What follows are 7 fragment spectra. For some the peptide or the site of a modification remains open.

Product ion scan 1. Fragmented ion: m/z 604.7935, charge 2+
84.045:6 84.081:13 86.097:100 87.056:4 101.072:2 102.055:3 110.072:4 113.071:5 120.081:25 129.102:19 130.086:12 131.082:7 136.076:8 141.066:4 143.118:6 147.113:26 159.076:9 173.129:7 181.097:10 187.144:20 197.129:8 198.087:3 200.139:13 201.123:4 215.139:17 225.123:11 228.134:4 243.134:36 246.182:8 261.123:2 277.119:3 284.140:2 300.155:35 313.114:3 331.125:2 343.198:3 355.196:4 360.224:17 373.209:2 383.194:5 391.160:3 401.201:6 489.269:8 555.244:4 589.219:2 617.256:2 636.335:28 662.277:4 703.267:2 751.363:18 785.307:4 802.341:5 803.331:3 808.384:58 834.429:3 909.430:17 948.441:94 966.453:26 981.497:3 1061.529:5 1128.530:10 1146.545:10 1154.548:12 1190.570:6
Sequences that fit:
1. [Formyl]-TLGTGDFENVK	85%
Mass error: +0.3 ppm
Cleavages seen: 9 of 10
Residues whose order the peaks leave open: T1-L2
Fragment annotation:
84.045 6 immonium E-H2O
84.081 13 immonium K-NH3
86.097 100 immonium L/I
87.056 4 immonium N
101.072 2 ?
102.055 3 a1
110.072 4 ?
113.071 5 ?
120.081 25 immonium F
129.102 19 y1-H2O
130.086 12 y1-NH3
131.082 7 internal GT-CO
136.076 8 ?
141.066 4 internal GT-H2O
143.118 6 ?
147.113 26 y1
159.076 9 internal GT
173.129 7 ?
181.097 10 ?
187.144 20 ?
197.129 8 ?
198.087 3 ?
200.139 13 ?
201.123 4 ?
215.139 17 a2
225.123 11 b2-H2O
228.134 4 ?
243.134 36 b2
246.182 8 y2
261.123 2 ?
277.119 3 internal FE
284.140 2 ?
300.155 35 b3
313.114 3 ?
331.125 2 internal GTGD
343.198 3 y3-NH3
355.196 4 ?
360.224 17 y3
373.209 2 a4
383.194 5 b4-H2O
391.160 3 internal FEN
401.201 6 b4
489.269 8 y4
555.244 4 b6-H2O
589.219 2 ?
617.256 2 ?
636.335 28 y5
662.277 4 ?
703.267 2 ?
751.363 18 y6
785.307 4 ?
802.341 5 ?
803.331 3 ?
808.384 58 y7
834.429 3 ?
909.430 17 y8
948.441 94 y9-H2O
966.453 26 y9
981.497 3 ?
1061.529 5 y10-H2O
1128.530 10 ?
1146.545 10 ?
1154.548 12 ?
1190.570 6 ?

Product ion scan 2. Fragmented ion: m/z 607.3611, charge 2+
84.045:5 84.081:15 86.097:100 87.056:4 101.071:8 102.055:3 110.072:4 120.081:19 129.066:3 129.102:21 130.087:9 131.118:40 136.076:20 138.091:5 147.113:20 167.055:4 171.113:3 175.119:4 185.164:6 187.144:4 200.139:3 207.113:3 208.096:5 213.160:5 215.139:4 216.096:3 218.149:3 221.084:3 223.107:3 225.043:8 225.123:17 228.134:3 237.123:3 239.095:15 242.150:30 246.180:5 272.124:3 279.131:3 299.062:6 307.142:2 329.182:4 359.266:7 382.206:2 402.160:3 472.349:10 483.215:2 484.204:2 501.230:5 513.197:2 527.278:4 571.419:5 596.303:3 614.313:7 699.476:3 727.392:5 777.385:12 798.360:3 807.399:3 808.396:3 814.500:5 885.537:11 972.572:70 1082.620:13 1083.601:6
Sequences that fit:
1. LQSADQVLLVK	99%
Mass error: -0.1 ppm
Cleavages seen: 9 of 10
Cleavage: one end was not made by the enzyme
Residues whose order the peaks leave open: L1-Q2
Fragment annotation:
84.045 5 immonium Q-NH3
84.081 15 immonium K-NH3
86.097 100 immonium L/I
87.056 4 ?
101.071 8 immonium Q
102.055 3 ?
110.072 4 ?
120.081 19 ?
129.066 3 ?
129.102 21 y1-H2O
130.087 9 y1-NH3
131.118 40 ?
136.076 20 ?
138.091 5 ?
147.113 20 y1
167.055 4 ?
171.113 3 ?
175.119 4 ?
185.164 6 internal VL-CO
187.144 4 ?
200.139 3 internal QV-CO
207.113 3 ?
208.096 5 ?
213.160 5 internal VL
215.139 4 ?
216.096 3 internal QS
218.149 3 ?
221.084 3 ?
223.107 3 ?
225.043 8 ?
225.123 17 b2-NH3
228.134 3 internal QV
237.123 3 ?
239.095 15 ?
242.150 30 b2
246.180 5 y2
272.124 3 ?
279.131 3 ?
299.062 6 ?
307.142 2 ?
329.182 4 b3
359.266 7 y3
382.206 2 b4-H2O
402.160 3 internal QSAD
472.349 10 y4
483.215 2 ?
484.204 2 ?
501.230 5 ?
513.197 2 ?
527.278 4 ?
571.419 5 y5
596.303 3 ?
614.313 7 ?
699.476 3 y6
727.392 5 ?
777.385 12 ?
798.360 3 ?
807.399 3 ?
808.396 3 ?
814.500 5 y7
885.537 11 y8
972.572 70 y9
1082.620 13 y10-H2O
1083.601 6 y10-NH3

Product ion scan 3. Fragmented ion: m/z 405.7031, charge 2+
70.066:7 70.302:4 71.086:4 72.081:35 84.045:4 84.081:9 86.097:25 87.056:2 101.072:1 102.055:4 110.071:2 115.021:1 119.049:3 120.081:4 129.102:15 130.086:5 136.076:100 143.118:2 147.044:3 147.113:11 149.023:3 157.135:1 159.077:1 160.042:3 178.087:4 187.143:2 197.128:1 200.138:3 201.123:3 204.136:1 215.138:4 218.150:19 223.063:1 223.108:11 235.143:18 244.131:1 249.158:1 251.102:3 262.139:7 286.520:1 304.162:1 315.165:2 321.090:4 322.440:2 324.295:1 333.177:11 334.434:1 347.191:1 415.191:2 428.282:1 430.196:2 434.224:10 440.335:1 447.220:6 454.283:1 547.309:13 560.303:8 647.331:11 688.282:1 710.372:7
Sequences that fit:
1. YSLNN[Deamidated]AK	95%
Mass error: -0.4 ppm
Cleavages seen: 6 of 6
Residues whose order the peaks leave open: none
Fragment annotation:
70.066 7 ?
70.302 4 ?
71.086 4 ?
72.081 35 ?
84.045 4 ?
84.081 9 immonium K-NH3
86.097 25 immonium L/I
87.056 2 immonium N
101.072 1 ?
102.055 4 ?
110.071 2 ?
115.021 1 ?
119.049 3 ?
120.081 4 ?
129.102 15 y1-H2O
130.086 5 y1-NH3
136.076 100 immonium Y
143.118 2 ?
147.044 3 ?
147.113 11 y1
149.023 3 ?
157.135 1 ?
159.077 1 ?
160.042 3 ?
178.087 4 ?
187.143 2 ?
197.128 1 ?
200.138 3 y2-H2O
201.123 3 y2-NH3
204.136 1 ?
215.138 4 ?
218.150 19 y2
223.063 1 ?
223.108 11 a2
235.143 18 ?
244.131 1 ?
249.158 1 ?
251.102 3 b2
262.139 7 ?
286.520 1 ?
304.162 1 ?
315.165 2 y6-H2O²⁺
321.090 4 ?
322.440 2 ?
324.295 1 ?
333.177 11 y3
334.434 1 ?
347.191 1 ?
415.191 2 ?
428.282 1 ?
430.196 2 y4-NH3
434.224 10 ?
440.335 1 ?
447.220 6 y4
454.283 1 ?
547.309 13 ?
560.303 8 y5
647.331 11 y6
688.282 1 ?
710.372 7 ?

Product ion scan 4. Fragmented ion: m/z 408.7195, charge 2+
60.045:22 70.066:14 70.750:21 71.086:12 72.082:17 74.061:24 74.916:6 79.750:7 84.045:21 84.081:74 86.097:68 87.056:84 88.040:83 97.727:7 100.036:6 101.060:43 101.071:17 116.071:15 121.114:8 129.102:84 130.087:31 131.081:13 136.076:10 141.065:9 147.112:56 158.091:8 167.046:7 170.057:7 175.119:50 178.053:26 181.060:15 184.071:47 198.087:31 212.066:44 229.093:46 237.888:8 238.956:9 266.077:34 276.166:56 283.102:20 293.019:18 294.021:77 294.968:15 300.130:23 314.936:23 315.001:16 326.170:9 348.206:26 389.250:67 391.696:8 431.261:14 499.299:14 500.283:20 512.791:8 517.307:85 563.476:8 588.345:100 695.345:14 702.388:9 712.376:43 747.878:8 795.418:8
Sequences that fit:
1. NNAQITR	99%
Mass error: -0.6 ppm
Cleavages seen: 6 of 6
Cleavage: one end was not made by the enzyme
Residues whose order the peaks leave open: none
Fragment annotation:
60.045 22 ?
70.066 14 ?
70.750 21 ?
71.086 12 ?
72.082 17 ?
74.061 24 immonium T
74.916 6 ?
79.750 7 ?
84.045 21 immonium Q-NH3
84.081 74 ?
86.097 68 immonium L/I
87.056 84 a1
88.040 83 ?
97.727 7 ?
100.036 6 ?
101.060 43 ?
101.071 17 immonium Q
116.071 15 ?
121.114 8 ?
129.102 84 ?
130.087 31 ?
131.081 13 ?
136.076 10 ?
141.065 9 ?
147.112 56 ?
158.091 8 y1-NH3
167.046 7 ?
170.057 7 ?
175.119 50 y1
178.053 26 ?
181.060 15 ?
184.071 47 ?
198.087 31 ?
212.066 44 b2-NH3
229.093 46 b2
237.888 8 ?
238.956 9 ?
266.077 34 ?
276.166 56 y2
283.102 20 b3-NH3
293.019 18 ?
294.021 77 ?
294.968 15 ?
300.130 23 b3
314.936 23 ?
315.001 16 ?
326.170 9 ?
348.206 26 ?
389.250 67 y3
391.696 8 ?
431.261 14 ?
499.299 14 y4-H2O
500.283 20 y4-NH3
512.791 8 ?
517.307 85 y4
563.476 8 ?
588.345 100 y5
695.345 14 ?
702.388 9 y6
712.376 43 ?
747.878 8 ?
795.418 8 ?

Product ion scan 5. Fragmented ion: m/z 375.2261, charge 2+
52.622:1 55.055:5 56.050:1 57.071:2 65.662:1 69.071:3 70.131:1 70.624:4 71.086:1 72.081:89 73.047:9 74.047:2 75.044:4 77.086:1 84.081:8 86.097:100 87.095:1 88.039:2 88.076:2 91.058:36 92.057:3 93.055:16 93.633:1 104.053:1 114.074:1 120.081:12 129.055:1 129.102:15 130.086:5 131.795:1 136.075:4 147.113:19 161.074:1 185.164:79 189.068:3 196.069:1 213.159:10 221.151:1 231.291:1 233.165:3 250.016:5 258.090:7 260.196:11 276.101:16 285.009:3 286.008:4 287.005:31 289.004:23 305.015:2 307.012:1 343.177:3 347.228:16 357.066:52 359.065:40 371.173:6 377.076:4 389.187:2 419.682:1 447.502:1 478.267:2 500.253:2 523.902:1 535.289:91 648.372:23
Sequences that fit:
1. VIGMSLK picked at isotope +2	99%
Cleavages seen: 6 of 6
Residues whose order the peaks leave open: none
Fragment annotation:
52.622 1 ?
55.055 5 ?
56.050 1 ?
57.071 2 ?
65.662 1 ?
69.071 3 ?
70.131 1 ?
70.624 4 ?
71.086 1 ?
72.081 89 immonium V
73.047 9 ?
74.047 2 ?
75.044 4 ?
77.086 1 ?
84.081 8 immonium K-NH3
86.097 100 immonium L/I
87.095 1 ?
88.039 2 ?
88.076 2 ?
91.058 36 ?
92.057 3 ?
93.055 16 ?
93.633 1 ?
104.053 1 immonium M
114.074 1 ?
120.081 12 ?
129.055 1 ?
129.102 15 y1-H2O
130.086 5 y1-NH3
131.795 1 ?
136.075 4 ?
147.113 19 y1
161.074 1 internal GM-CO
185.164 79 a2
189.068 3 internal GM
196.069 1 ?
213.159 10 b2
221.151 1 ?
231.291 1 ?
233.165 3 ?
250.016 5 ?
258.090 7 internal GMS-H2O
260.196 11 y2
276.101 16 internal GMS
285.009 3 ?
286.008 4 ?
287.005 31 ?
289.004 23 ?
305.015 2 ?
307.012 1 ?
343.177 3 ?
347.228 16 y3
357.066 52 ?
359.065 40 ?
371.173 6 ?
377.076 4 ?
389.187 2 internal IGMS
419.682 1 ?
447.502 1 ?
478.267 2 y4
500.253 2 ?
523.902 1 ?
535.289 91 y5
648.372 23 y6

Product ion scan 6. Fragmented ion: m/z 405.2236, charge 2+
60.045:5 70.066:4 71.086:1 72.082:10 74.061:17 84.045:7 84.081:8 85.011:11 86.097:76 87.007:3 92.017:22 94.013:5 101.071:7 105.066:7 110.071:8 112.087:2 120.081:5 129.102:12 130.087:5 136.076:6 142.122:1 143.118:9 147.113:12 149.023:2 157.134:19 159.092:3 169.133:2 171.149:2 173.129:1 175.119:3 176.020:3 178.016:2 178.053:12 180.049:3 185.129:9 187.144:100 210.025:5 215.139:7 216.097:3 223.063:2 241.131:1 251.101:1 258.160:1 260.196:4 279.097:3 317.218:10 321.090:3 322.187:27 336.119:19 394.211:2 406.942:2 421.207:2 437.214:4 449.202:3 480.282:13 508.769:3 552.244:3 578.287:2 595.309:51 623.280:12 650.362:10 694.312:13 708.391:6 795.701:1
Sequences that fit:
1. TIDYGIK	99%
Mass error: -0.5 ppm
Cleavages seen: 6 of 6
Cleavage: one end was not made by the enzyme
Residues whose order the peaks leave open: none
Fragment annotation:
60.045 5 ?
70.066 4 ?
71.086 1 ?
72.082 10 ?
74.061 17 a1
84.045 7 ?
84.081 8 immonium K-NH3
85.011 11 ?
86.097 76 immonium L/I
87.007 3 ?
92.017 22 ?
94.013 5 ?
101.071 7 ?
105.066 7 ?
110.071 8 ?
112.087 2 ?
120.081 5 ?
129.102 12 y1-H2O
130.087 5 y1-NH3
136.076 6 immonium Y
142.122 1 ?
143.118 9 ?
147.113 12 y1
149.023 2 ?
157.134 19 ?
159.092 3 ?
169.133 2 ?
171.149 2 ?
173.129 1 ?
175.119 3 ?
176.020 3 ?
178.016 2 ?
178.053 12 ?
180.049 3 ?
185.129 9 ?
187.144 100 a2
210.025 5 ?
215.139 7 b2
216.097 3 ?
223.063 2 ?
241.131 1 ?
251.101 1 internal DY-CO
258.160 1 ?
260.196 4 y2
279.097 3 internal DY
317.218 10 y3
321.090 3 ?
322.187 27 ?
336.119 19 internal DYG
394.211 2 ?
406.942 2 ?
421.207 2 ?
437.214 4 ?
449.202 3 internal IDYG
480.282 13 y4
508.769 3 ?
552.244 3 ?
578.287 2 y5-NH3
595.309 51 y5
623.280 12 ?
650.362 10 ?
694.312 13 ?
708.391 6 y6
795.701 1 ?

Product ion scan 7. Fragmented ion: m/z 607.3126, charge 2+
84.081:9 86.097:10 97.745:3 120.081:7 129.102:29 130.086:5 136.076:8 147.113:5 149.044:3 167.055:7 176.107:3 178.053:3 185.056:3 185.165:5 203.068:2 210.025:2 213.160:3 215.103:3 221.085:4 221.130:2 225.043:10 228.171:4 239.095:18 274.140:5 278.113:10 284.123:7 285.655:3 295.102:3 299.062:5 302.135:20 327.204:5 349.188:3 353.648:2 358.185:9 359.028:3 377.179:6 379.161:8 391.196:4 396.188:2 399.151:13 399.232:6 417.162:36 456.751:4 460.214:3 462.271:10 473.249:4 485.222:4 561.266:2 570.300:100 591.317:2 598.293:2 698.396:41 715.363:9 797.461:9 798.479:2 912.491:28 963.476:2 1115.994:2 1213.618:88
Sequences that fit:
1. [Formyl]-SSVDVKPGSGPR	55%
2. S[Formyl]SVDVKPGSGPR	15%
3. SS[Formyl]VDVKPGSGPR	15%
Fragment annotation (first sequence):
84.081 9 immonium K-NH3
86.097 10 ?
97.745 3 ?
120.081 7 ?
129.102 29 ?
130.086 5 ?
136.076 8 ?
147.113 5 ?
149.044 3 ?
167.055 7 ?
176.107 3 ?
178.053 3 ?
185.056 3 b2-H2O
185.165 5 ?
203.068 2 b2
210.025 2 ?
213.160 3 ?
215.103 3 internal VD
221.085 4 ?
221.130 2 ?
225.043 10 ?
228.171 4 internal VK
239.095 18 ?
274.140 5 a3
278.113 10 ?
284.123 7 b3-H2O
285.655 3 y6²⁺
295.102 3 ?
299.062 5 ?
302.135 20 b3
327.204 5 ?
349.188 3 ?
353.648 2 ?
358.185 9 ?
359.028 3 ?
377.179 6 ?
379.161 8 ?
391.196 4 b8-NH3²⁺
396.188 2 internal PGSGP
399.151 13 b4-H2O
399.232 6 y8²⁺
417.162 36 b4
456.751 4 y9²⁺
460.214 3 ?
462.271 10 ?
473.249 4 y5
485.222 4 ?
561.266 2 ?
570.300 100 y6
591.317 2 ?
598.293 2 ?
698.396 41 y7
715.363 9 ?
797.461 9 y8
798.479 2 ?
912.491 28 y9
963.476 2 ?
1115.994 2 ?
1213.618 88 parent

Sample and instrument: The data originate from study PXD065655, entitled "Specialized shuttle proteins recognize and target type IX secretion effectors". The material is from Flavobacterium johnsoniae. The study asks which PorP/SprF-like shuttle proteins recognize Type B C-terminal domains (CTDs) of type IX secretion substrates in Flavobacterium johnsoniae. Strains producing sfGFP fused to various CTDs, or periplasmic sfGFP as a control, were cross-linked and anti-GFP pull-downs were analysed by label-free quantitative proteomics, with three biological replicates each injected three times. Protease: trypsin. The instrument used was Q Exactive Plus. The software merged each recognised isotope cluster into one peak at charge 1.